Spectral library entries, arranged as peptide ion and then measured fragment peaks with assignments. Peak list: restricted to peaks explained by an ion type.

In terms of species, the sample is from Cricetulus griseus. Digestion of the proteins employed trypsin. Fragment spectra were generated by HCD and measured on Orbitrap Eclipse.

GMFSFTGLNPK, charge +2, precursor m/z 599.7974
129.1017 211 y1-H2O
130.0859 157 y1-NH3
147.1131 212 y1
159.0767 199 TG internal
161.0735 711 a2
189.0682 499 b2
207.1130 291 FS-CO internal
228.1341 110 LN internal
235.1069 267 FS internal
244.1650 688 y2
336.1371 137 b3
341.1811 181 y3-NH3
358.2068 433 y3
423.1694 140 b4
528.3176 467 y5
629.3619 999 y6
776.4243 770 y7
845.4537 121 y8-H2O
863.4571 979 y8
1010.5338 564 y9
Confidence in the match: firm

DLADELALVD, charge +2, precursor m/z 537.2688
116.0340 63 y1-H2O
134.0443 301 y1
201.1228 999 a2
215.1030 94 y2-H2O
229.1176 538 b2
233.1124 441 y2
284.1960 74 ALV internal
300.1552 170 b3
358.1614 141 DEL internal
544.2211 131 b5
639.2972 114 b6-H2O
657.3055 171 b6
728.3427 497 b7
Confidence in the match: firm

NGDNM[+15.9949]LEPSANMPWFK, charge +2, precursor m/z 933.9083
172.0707 95 b2
256.1436 55 PW-CO internal
262.0857 62 NM[+15.9949] internal
284.1376 91 PW internal
287.0976 123 b3
294.1797 140 y2
384.1137 101 b4-NH3
401.1394 129 b4
501.2133 54 PSANM internal
531.1449 126 b5-NH3
548.1738 79 b5
577.3108 664 y4
644.2258 75 b6-NH3
708.3466 94 y5
726.2987 73 b7-CH4SO
773.2803 99 b7-NH3
790.2988 90 b7
893.4238 59 y7
980.4666 54 y8
1059.5042 62 y9-H2O
1060.4916 58 y9-NH3
1077.5167 999 y9
1206.5641 243 y10
1319.6406 113 y11
Confidence in the match: firm